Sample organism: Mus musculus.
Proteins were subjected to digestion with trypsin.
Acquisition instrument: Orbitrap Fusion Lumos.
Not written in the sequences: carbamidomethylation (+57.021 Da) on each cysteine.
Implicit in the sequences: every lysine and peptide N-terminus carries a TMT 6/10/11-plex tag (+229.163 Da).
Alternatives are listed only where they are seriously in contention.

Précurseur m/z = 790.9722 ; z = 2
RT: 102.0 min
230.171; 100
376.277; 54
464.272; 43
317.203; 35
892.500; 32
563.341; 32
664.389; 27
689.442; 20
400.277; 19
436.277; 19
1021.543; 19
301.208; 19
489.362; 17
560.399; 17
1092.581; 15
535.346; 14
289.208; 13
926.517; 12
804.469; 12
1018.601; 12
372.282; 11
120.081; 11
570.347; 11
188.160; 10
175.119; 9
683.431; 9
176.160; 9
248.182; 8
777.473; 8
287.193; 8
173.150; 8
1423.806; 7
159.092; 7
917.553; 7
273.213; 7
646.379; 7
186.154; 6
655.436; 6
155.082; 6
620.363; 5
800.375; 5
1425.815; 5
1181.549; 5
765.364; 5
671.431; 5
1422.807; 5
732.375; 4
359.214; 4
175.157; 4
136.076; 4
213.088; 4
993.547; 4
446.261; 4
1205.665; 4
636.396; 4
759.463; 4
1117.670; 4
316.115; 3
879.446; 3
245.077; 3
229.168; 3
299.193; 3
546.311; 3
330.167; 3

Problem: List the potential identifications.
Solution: SFVTLDEAIK
Confidence: near certain
Other contenders: none in contention

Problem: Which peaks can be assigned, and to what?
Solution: tag ion at 230.171 | y1 at 376.277 | b2 at 464.272 | b1 at 317.203 | b6 at 892.500 | b3 at 563.341 | b4 at 664.389 | y4 at 689.442 | a2 at 436.277 | b7 at 1021.543 | y2 at 489.362 | y3 at 560.399 | b8 at 1092.581 | a3 at 535.346 | a1 at 289.208 | y5 at 804.469 | y7 at 1018.601 | imm. F at 120.081 | b5 at 777.473 | y6 at 917.553 | b4-H2O at 646.379 | y4-H2O at 671.431 | a7 at 993.547 | b2-H2O at 446.261 | b9 at 1205.665 | a4 at 636.396 | b5-H2O at 759.463 | y8 at 1117.670 | DEA internal at 316.115 | DE internal at 245.077 | TLD internal at 330.167

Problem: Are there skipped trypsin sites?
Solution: No site was missed.

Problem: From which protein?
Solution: V-type proton ATPase subunit D (Atp6v1d, P57746), residues 154 to 163.

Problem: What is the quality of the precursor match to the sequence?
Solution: Error +4.5 ppm vs. calculated m/z 790.9686.

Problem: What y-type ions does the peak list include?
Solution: y1, y2, y3, y4, y5, y6, y7 and y8.